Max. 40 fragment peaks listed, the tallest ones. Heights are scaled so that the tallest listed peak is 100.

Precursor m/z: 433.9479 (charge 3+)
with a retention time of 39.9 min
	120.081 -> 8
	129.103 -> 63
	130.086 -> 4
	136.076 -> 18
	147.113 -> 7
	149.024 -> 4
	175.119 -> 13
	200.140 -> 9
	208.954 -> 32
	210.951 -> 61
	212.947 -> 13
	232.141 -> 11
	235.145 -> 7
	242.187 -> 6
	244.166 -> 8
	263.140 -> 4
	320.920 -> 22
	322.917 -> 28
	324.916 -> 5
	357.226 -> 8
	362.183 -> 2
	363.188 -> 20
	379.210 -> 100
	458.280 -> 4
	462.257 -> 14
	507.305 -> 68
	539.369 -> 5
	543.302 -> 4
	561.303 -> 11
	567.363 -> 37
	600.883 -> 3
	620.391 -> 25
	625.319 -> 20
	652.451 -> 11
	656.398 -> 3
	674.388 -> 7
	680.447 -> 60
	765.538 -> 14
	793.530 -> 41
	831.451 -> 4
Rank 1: VTRPLLLKFGR
Match confidence: 99%
PTMs: none
Calculated mass: 1298.8187 Da
Precursor error: +2.5 ppm
Source protein: Copine-7 (CPNE7, Q9UBL6)
Residues: 201-211
Species: Homo sapiens
Precursor neutral mass: 1298.822 Da
Order taken from the database: T2-R3, P4-L5
Peak labels: immonium F 120.081; y1+ 175.119; y2+ 232.141; internal LK 242.187; b3+ 357.226; y3-NH3+ 362.183; y3+ 379.210; y4+ 507.305; a5+ 539.369; b5+ 567.363; y10++ 600.883; y5+ 620.391; a6+ 652.451; b6+ 680.447; a7+ 765.538; b7+ 793.530

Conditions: The origin of the sample is Homo sapiens. The proteins underwent trypsin digestion. Fragmented by HCD.